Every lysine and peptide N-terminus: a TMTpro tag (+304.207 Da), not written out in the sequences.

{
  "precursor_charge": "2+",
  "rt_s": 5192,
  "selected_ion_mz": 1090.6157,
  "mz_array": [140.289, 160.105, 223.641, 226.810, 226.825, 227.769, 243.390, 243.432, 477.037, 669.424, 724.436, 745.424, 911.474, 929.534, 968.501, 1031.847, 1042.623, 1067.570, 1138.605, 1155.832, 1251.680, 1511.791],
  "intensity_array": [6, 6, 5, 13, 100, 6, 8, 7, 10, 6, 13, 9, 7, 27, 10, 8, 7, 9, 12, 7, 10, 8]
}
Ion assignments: y5 (929.534) | b9 (1138.605) | b7 (968.501) | b10 (1251.680) | b8 (1067.570) | b12 (1511.791) | y6 (1042.623) | b6 (911.474) | y3 (669.424)
Leading candidate: EGSYGLGVALPYAFK - 90%
Monoisotopic mass: 2179.2174 Da
Explained intensity: 33%
Backbone bonds with an ion: 6 of 14
Species: Bdellovibrio bacteriovorus
Order not shown by the fragments: E1-L6, P11-Y12, A13-K15

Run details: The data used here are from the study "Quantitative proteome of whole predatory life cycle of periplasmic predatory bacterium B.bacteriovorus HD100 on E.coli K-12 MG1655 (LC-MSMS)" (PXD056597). Source organism: Bdellovibrio bacteriovorus HD100. Recorded for this sample: strain: HD100 and K-12 MG1655; material: cell pellet; genotype: wild type; medium: Ca/HEPES buffer. The proteins had been digested by trypsin. Instrument | Orbitrap Fusion Lumos.